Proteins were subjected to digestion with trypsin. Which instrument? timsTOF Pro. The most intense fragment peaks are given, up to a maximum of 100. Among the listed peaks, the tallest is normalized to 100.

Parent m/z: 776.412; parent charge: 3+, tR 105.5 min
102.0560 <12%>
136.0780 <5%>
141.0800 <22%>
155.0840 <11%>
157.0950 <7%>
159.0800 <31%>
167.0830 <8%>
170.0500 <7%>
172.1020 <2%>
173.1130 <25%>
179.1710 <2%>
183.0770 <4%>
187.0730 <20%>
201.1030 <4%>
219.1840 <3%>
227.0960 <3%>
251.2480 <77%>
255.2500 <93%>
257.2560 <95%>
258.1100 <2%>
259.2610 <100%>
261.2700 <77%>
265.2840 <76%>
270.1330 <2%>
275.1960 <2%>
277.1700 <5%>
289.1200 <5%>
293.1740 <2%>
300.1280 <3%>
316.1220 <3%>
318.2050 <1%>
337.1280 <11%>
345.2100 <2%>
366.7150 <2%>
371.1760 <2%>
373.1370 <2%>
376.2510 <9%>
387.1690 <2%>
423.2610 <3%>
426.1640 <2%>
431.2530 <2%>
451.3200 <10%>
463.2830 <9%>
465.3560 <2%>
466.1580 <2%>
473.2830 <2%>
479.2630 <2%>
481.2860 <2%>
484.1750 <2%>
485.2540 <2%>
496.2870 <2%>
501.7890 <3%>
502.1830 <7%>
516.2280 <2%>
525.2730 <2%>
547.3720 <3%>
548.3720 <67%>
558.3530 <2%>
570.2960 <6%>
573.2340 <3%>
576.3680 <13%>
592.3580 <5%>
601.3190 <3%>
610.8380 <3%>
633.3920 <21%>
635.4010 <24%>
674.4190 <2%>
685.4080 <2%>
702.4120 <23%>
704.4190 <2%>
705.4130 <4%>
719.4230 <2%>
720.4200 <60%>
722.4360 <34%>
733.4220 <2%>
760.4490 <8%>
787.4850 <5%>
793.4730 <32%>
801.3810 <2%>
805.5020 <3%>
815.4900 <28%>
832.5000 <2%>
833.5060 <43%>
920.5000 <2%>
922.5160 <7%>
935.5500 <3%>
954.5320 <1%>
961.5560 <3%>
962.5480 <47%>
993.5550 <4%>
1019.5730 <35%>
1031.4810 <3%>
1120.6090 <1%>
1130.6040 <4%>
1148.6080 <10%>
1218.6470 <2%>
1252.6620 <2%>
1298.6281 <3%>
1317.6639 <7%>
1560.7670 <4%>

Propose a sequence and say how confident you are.
[+304.2071]-ASLGSLEGEADAEASSPK[+304.2071]
Confidence: 99%

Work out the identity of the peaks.
E immonium = 102.0560; internal GEA = 258.1100; y3^2 = 318.2050; internal GEAD = 373.1370; b1 = 376.2510; y1 = 451.3200; b2 = 463.2830; y2 = 548.3720; b3-18 = 558.3530; b3 = 576.3680; b4 = 633.3920; y3 = 635.4010; b5-18 = 702.4120; y4-18 = 704.4190; y4-17 = 705.4130; b5 = 720.4200; y4 = 722.4360; y5 = 793.4730; b6-18 = 815.4900; b6 = 833.5060; y6 = 922.5160; b7 = 962.5480; y7 = 993.5550; b8 = 1019.5730; a9 = 1120.6090; b9-18 = 1130.6040; b9 = 1148.6080